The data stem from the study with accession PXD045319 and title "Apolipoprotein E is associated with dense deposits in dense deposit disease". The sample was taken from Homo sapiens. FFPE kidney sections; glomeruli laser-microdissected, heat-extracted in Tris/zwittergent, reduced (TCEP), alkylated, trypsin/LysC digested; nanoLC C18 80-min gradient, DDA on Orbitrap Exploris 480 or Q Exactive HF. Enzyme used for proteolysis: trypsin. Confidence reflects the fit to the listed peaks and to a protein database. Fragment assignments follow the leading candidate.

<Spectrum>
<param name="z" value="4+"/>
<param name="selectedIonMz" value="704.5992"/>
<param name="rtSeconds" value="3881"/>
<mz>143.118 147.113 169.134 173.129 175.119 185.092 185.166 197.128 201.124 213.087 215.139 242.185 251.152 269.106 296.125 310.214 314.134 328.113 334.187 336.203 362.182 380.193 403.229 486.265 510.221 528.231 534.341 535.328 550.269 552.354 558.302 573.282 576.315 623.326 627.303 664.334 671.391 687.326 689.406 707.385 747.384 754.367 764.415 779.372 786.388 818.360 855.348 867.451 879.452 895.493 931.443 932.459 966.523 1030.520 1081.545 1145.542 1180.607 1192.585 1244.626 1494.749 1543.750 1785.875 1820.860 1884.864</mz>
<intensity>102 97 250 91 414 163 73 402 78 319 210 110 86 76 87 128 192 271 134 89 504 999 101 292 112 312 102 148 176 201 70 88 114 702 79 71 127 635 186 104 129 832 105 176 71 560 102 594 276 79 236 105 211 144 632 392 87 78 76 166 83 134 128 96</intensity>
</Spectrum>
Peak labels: 380.193 -> b3, 754.367 -> y6-CH4SO, 623.326 -> y5-CH4SO, 687.326 -> y5, 1081.545 -> y9-CH4SO, 867.451 -> y7-CH4SO, 818.360 -> y6, 362.182 -> b3-H2O, 175.119 -> y1, 197.128 -> int. PV, 1145.542 -> y9, 213.087 -> int. PD, 528.231 -> int. PDTVD, 486.265 -> y4-CH4SO, 328.113 -> int. PDD, 169.134 -> int. PV-CO, 931.443 -> y7, 966.523 -> y8-CH4SO, 215.139 -> a2, 552.354 -> int. PVLKN, 314.134 -> int. PDT, 689.406 -> b6, 550.269 -> y4, 779.372 -> y13++, 185.092 -> int. PD-CO, 1030.520 -> y8, 334.187 -> int. HPV, 1785.875 -> b16, 1820.860 -> y16-CH4SO, 310.214 -> int. PVL, 671.391 -> b6-H2O, 576.315 -> b5, 242.185 -> int. LK, 403.229 -> y3, 1884.864 -> y16, 173.129 -> int. TV-CO, 336.203 -> b6-H2O++, 573.282 -> y9++, 296.125 -> int. PDT-H2O, 251.152 -> int. LH, 627.303 -> int. PDTVDV, 201.124 -> int. TV, 1244.626 -> y10, 269.106 -> int. MH, 664.334 -> y11-H2O++, 786.388 -> b14++, 558.302 -> b5-H2O
Best hit: ELHPVLKNPDDPDTVDVIMHM[Oxidation]LDR
Confidence: high
Mods: oxidation on M21
Precursor mass error: -0.1 ppm
Protein match: Filaggrin-2 (FLG2, Q5D862)
Residues: 40-63
Species: Homo sapiens
Neutral mass: 2814.368 Da
Residues whose order the peaks leave open: E1-H3, P4-V5, K7-N8, P9-D11, P12-T14, L22-D23